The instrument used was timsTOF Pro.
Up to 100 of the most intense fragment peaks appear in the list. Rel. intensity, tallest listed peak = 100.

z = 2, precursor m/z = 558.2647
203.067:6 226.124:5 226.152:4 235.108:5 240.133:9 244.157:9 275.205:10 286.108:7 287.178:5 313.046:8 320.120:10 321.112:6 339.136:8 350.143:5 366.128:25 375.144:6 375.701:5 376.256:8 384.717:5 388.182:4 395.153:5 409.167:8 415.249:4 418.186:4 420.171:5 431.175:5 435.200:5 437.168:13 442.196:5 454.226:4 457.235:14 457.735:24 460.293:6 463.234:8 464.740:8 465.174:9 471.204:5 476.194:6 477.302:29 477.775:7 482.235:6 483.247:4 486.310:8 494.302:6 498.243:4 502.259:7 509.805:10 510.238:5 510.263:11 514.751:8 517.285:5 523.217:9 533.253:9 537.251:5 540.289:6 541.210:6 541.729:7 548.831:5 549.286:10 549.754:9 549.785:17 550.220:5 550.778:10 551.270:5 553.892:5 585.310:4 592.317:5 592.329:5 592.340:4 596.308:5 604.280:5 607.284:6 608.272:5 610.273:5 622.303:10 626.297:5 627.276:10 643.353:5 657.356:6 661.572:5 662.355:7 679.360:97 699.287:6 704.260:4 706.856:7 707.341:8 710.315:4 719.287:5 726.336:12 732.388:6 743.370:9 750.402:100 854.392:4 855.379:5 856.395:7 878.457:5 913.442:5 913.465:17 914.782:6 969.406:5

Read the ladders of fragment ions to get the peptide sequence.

Given a precursor m/z of 558.2647 and a charge of 2+, the neutral mass equals 1114.515 Da.

y ladder (C-terminus first), start = water + proton (19.018):
y2 275.205: +256.187 = a gap consistent with K + K
y3 376.256: +101.051 = T
y4 477.302: +101.046 = T
y5 592.329: +115.027 = D
y6 679.360: +87.031 = S
y7 750.402: +71.042 = A
y8 913.465: +163.063 = Y
Last y -> MH+ (whole peptide): 202.06 = possibly D + S

We read the b series from the N-terminus, starting from a proton (1.007):
b2 203.067: +202.060 = possibly A + M, or C + V, or D + S
b3 366.128: +163.061 = Y
b4 437.168: +71.040 = A
b? 969.406: +532.238 = a gap, not read here
From the last b ion up to MH+ less water: 128.11 = K

Given the precursor mass, the b ion at 969.406 and the y ion at 275.205 break bonds that are 128.08 apart: K

What the steps support is {202.060}YASDTTKK; they leave the rest open.

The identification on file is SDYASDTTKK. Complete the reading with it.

The gap of 202.060 is SD, calculated 202.059.
The whole peptide comes to 1114.514 Da, against 1114.515 measured.

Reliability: almost certain, 99%
Labelled peaks: 750.40 -> y7; 679.36 -> y6; 477.30 -> y4; 366.13 -> b3; 913.47 -> y8; 457.24 -> y8²⁺; 437.17 -> b4; 275.21 -> y2; 549.75 -> parent-NH3²⁺; 514.75 -> y9²⁺; 376.26 -> y3; 203.07 -> b2; 732.39 -> y7-H2O; 969.41 -> b9; 375.70 -> y7²⁺; 592.33 -> y5